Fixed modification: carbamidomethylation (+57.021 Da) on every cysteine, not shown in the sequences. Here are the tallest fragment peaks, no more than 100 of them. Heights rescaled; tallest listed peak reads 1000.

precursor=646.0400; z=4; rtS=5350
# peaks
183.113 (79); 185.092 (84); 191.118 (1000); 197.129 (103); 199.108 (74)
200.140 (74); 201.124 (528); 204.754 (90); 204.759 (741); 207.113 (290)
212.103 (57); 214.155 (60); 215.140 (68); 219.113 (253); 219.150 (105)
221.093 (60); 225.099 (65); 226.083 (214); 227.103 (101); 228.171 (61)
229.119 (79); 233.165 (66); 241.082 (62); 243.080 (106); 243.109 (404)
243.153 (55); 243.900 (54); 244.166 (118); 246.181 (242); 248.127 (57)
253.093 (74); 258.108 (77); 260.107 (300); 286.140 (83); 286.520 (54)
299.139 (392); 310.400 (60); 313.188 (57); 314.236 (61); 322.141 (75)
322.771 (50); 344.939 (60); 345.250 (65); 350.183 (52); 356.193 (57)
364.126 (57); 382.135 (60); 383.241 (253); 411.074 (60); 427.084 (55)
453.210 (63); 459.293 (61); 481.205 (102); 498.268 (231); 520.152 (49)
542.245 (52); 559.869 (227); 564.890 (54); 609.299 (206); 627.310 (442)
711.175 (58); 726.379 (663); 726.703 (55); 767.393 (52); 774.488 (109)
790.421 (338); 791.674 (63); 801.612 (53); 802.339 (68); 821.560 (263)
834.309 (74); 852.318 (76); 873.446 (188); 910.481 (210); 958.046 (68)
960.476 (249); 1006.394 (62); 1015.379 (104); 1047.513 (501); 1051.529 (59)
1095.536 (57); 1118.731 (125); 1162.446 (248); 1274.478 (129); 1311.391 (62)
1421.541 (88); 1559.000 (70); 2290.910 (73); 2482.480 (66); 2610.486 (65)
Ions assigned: y2 (246.181); y3 (383.241); y4 (498.268); y5 (627.310); y6 (726.379); y7 (873.446); y8 (960.476); y9 (1047.513); b2 (260.107); b10 (1274.478); b11 (1421.541); y2-H2O (228.171); y5-H2O (609.299); b2-NH3 (243.080); internal-SSF (322.141); internal-EDH-H2O (364.126); internal-EDH (382.135); internal-VEDH (481.205)
Sequences that fit: {"MQEGYDHSYYFISSFVEDHVK": "confident"}
Theoretical neutral mass: 2580.1267 Da
Error: +1.6 ppm
Cleavages seen: 11 of 20

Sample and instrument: The peptides result from digestion with trypsin. MS instrument: Q Exactive.